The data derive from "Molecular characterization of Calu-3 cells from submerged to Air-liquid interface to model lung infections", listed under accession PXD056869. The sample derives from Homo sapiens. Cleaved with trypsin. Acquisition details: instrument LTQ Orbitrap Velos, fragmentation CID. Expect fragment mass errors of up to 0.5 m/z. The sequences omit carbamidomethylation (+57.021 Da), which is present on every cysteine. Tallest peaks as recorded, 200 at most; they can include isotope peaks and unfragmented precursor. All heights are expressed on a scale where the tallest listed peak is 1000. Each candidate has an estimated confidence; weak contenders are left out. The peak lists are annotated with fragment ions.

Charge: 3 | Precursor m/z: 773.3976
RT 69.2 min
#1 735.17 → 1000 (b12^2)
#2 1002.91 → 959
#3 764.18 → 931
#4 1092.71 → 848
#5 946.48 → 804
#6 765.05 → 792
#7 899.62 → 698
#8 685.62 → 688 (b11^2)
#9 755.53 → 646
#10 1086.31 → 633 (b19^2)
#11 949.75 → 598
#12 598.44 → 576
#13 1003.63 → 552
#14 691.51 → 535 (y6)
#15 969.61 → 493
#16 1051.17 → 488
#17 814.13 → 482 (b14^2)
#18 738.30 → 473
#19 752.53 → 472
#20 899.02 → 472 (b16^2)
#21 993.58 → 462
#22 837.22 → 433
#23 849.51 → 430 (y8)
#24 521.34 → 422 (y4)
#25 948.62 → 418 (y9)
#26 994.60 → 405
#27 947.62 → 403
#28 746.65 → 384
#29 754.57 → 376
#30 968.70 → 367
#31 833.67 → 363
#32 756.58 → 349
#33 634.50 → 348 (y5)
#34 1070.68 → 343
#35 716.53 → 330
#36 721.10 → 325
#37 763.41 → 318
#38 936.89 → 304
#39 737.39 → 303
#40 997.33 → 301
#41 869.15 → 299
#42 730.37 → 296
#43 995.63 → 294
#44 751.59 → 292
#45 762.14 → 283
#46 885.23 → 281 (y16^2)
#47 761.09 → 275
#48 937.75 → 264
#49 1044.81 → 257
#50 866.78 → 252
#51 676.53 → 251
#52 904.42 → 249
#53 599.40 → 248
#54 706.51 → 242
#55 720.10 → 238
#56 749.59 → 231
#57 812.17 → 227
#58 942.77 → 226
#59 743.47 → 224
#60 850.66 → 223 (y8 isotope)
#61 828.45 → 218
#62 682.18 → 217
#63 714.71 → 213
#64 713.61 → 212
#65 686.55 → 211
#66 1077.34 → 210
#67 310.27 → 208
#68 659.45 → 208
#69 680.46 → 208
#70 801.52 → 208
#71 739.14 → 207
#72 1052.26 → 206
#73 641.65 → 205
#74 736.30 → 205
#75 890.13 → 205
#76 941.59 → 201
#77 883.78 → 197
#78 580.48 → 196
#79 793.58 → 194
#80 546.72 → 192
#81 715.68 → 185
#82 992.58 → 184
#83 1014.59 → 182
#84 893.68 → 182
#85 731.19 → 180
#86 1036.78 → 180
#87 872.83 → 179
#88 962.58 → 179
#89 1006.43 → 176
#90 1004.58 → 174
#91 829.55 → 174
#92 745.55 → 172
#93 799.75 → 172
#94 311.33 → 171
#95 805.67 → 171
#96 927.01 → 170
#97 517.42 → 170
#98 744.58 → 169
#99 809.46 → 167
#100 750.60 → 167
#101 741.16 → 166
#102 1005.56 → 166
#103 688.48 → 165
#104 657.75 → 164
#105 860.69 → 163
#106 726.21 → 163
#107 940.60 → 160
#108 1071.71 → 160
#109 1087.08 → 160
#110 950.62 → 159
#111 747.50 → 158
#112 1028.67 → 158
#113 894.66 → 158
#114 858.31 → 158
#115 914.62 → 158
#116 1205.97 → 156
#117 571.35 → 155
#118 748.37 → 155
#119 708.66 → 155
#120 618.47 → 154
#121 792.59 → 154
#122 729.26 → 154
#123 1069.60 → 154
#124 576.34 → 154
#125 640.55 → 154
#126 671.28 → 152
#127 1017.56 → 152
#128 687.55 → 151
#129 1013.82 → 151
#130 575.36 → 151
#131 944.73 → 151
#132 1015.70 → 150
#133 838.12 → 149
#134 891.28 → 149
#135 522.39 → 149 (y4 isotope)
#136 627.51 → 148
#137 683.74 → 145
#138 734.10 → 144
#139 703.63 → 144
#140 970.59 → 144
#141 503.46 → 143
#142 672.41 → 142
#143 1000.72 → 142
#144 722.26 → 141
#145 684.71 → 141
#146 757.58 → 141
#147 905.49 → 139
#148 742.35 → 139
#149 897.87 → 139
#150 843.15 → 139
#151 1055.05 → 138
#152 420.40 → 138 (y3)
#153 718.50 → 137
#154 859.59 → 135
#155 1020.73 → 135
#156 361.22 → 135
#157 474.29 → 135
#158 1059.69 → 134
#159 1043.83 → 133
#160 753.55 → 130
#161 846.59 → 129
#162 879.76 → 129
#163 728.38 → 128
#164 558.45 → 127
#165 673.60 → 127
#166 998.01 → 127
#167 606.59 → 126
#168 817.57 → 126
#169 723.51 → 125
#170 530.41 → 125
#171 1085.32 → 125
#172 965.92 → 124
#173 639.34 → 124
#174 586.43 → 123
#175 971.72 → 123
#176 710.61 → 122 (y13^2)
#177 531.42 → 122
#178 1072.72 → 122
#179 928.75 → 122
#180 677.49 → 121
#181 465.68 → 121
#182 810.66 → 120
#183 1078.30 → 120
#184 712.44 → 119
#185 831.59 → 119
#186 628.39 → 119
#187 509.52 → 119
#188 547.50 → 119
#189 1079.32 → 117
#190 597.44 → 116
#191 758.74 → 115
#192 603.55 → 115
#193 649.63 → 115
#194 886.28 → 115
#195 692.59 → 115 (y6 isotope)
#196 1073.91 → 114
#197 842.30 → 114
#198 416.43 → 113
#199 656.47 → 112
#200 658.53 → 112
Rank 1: AYWQVHLDQVEVASGLTLCK at M+1
Est. probability: 50%
Other contenders: AYWQ[Deamidated]VHLDQVEVASGLTLCK [30%]; AYWQVHLDQ[Deamidated]VEVASGLTLCK [10%]
From protein: Cathepsin D (CTSD, P07339)
Neutral mass: 2317.171 Da (M+1 peak)